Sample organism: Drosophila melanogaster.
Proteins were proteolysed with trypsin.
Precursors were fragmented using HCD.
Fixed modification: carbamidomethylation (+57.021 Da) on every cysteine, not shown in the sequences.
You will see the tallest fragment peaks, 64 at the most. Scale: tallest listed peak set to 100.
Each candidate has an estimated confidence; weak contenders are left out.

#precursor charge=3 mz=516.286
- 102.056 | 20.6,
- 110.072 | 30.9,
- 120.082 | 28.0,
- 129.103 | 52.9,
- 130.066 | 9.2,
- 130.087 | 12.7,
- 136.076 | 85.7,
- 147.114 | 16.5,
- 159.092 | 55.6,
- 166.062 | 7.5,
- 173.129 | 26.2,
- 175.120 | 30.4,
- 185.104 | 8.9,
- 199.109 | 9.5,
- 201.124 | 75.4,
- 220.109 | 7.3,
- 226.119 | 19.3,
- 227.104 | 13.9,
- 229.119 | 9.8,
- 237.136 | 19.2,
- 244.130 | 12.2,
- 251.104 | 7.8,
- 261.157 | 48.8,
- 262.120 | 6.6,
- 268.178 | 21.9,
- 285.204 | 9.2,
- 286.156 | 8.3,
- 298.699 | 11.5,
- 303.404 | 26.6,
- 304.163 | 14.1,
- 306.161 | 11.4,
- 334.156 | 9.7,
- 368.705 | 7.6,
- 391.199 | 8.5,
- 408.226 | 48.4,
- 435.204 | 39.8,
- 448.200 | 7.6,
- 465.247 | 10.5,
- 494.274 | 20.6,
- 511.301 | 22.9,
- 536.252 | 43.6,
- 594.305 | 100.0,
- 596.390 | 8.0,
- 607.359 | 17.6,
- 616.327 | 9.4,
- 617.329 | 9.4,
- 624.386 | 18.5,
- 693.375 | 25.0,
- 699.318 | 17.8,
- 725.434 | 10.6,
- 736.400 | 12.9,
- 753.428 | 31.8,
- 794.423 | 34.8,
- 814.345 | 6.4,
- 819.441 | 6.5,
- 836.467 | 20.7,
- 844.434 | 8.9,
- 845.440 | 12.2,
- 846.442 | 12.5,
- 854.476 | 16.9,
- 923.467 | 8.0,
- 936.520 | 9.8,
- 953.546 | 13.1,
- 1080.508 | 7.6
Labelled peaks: 102.056 = imm(E); 120.082 = imm(F); 129.103 = y1-H2O; 130.087 = y1-NH3; 147.114 = y1; 159.092 = imm(W); 173.129 = int(TV-CO); 199.109 = int(PE-CO); 201.124 = int(TV); 227.104 = int(PE); 244.130 = y2-NH3; 261.157 = y2; 262.120 = int(FN); 268.178 = b2-NH3; 285.204 = b2; 286.156 = int(VW); 306.161 = int(WF-CO); 334.156 = int(WF); 368.705 = b6-NH3^2; 391.199 = y3-NH3; 408.226 = y3; 448.200 = int(WFN); 494.274 = b4-NH3; 511.301 = b4; 594.305 = y4; 596.390 = a5; 607.359 = b5-NH3; 624.386 = b5; 693.375 = y5; 725.434 = a6; 736.400 = b6-NH3; 753.428 = b6; 794.423 = y6; 836.467 = b7-H2O; 854.476 = b7; 923.467 = y7; 936.520 = b8-NH3; 953.546 = b8
First choice: KRPELETVWFNK [secure]
Modifications: none
Formula: C72H111N19O19
Theoretical neutral mass: 1545.8304 Da
Species: Drosophila melanogaster
Neutral mass: 1545.836 Da
Order not shown by the fragments: K1-R2, P3-E4